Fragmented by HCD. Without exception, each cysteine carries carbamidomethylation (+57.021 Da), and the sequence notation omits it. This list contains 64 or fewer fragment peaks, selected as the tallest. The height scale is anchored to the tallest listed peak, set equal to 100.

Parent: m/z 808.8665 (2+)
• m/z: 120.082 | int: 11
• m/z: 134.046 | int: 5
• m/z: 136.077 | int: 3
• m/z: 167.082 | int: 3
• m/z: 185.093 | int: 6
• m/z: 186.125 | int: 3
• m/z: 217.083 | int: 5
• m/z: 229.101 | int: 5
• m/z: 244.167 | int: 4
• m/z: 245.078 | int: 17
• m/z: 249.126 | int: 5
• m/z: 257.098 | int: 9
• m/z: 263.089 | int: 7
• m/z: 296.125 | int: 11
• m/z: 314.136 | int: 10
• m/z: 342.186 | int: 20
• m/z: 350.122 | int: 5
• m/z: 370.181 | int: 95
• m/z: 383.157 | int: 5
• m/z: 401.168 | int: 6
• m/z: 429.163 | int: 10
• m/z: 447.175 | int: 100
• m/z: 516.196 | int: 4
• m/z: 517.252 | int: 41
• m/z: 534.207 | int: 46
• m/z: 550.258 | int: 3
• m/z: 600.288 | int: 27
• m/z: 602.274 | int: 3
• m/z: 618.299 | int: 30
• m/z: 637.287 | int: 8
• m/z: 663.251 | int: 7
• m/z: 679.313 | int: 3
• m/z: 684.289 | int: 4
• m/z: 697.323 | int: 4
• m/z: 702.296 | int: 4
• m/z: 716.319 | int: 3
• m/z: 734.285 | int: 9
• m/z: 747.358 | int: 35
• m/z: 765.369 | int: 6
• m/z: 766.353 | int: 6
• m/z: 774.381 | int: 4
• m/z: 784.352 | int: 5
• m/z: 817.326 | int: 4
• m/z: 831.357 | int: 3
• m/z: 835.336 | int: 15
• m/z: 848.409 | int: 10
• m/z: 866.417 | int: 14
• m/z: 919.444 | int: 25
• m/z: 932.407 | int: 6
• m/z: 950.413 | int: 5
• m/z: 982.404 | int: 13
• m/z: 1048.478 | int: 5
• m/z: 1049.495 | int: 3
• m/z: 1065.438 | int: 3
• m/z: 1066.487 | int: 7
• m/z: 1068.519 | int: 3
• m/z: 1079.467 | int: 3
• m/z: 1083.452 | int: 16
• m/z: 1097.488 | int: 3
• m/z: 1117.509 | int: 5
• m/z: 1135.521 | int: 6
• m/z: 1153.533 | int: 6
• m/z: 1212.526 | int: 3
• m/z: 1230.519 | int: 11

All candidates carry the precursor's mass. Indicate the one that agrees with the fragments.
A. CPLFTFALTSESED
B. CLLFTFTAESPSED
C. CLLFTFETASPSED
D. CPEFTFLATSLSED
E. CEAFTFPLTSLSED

B, sequence CLLFTFTAESPSED. The b and y ion matches total 4 for A, 11 for B, 9 for C, 4 for D and 3 for E.

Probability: 99%
Peaks accounted for:
- y4+, 447.175
- y5+, 534.207
- y2-H2O+, 245.078
- y10+, 1083.452
- y8+, 835.336
- y9+, 982.404
- y11+, 1230.519
- int ESP-H2O, 296.125
- F immonium, 120.082
- y4-H2O+, 429.163
- int ESP, 314.136
- y7+, 734.285
- y2+, 263.089
- y6+, 663.251
- int ESPS, 401.168
- y3+, 350.122
- y1+, 134.046
- y5-H2O+, 516.196
- y8-H2O+, 817.326
- y10-H2O+, 1065.438